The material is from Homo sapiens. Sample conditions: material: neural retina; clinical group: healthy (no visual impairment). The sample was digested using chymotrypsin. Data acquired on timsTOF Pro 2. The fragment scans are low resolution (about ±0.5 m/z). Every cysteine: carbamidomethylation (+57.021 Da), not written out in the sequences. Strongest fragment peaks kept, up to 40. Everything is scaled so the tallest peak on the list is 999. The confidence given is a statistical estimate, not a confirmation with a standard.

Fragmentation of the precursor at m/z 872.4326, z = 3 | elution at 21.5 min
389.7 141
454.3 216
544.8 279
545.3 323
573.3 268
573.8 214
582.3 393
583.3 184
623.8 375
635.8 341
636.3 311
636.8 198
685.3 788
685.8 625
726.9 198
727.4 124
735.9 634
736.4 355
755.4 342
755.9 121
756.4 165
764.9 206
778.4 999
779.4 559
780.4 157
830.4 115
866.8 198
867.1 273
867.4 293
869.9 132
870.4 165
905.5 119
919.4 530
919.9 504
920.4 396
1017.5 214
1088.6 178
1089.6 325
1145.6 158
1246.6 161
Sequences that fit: {"DVVEGEKGAEAANVTGPGGVPVQGSKY": 0.90}
Modified residues: none | Calculated mass: 2614.2875 Da | Mass error: -4.4 ppm | Explained intensity: 62% | Bond coverage: 8 of 26 | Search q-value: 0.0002 | Protein: Y-box-binding protein 1 (YBX1, P67809) | Position in protein: 112-138 | Organism: Homo sapiens
Peak annotations: 454.3 is y4+, 582.3 is y5+, 778.4 is y7+, 389.7 is y7++, 1088.6 is y11+, 544.8 is y11++, 1145.6 is y12+, 573.3 is y12++, 1246.6 is y13+, 623.8 is y13++, 635.8 is b13++, 685.3 is b14++, 735.9 is b15++, 869.9 is b19++, 919.4 is b20++, 1017.5 is b22++, 867.4 is b9-H2O+, 726.9 is b15-H2O++, 755.4 is b16-H2O++, 866.8 is p-H2O+++, 583.3 is y5+ M+1, 779.4 is y7+ M+1